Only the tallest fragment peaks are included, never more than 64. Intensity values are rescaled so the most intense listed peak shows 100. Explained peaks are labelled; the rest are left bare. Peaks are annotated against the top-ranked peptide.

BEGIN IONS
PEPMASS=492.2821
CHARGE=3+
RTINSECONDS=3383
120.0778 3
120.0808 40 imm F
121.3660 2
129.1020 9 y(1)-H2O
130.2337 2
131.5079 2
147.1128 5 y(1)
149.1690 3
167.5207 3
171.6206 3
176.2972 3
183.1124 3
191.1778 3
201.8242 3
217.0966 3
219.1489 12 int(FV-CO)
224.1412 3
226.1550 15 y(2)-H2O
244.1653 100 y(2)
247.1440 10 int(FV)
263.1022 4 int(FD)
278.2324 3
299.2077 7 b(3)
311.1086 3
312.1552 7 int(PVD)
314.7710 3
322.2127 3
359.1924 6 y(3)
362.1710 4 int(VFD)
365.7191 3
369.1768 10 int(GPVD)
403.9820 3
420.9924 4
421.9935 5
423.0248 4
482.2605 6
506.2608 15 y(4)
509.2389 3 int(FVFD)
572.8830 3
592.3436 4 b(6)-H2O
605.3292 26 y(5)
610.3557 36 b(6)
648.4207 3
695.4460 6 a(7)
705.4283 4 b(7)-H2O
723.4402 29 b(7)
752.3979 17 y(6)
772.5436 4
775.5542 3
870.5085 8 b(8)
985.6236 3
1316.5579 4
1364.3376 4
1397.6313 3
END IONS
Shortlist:
- KLGPVDLFVFDPK	99%
Modifications: none
Elemental formula: C72H111N15O18
Monoisotopic mass: 1473.8232 Da
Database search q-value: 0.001
Stretches of unproven order: K1-G3, P4-D6

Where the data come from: Protein digestion was performed with trypsin. Data acquired on Q Exactive.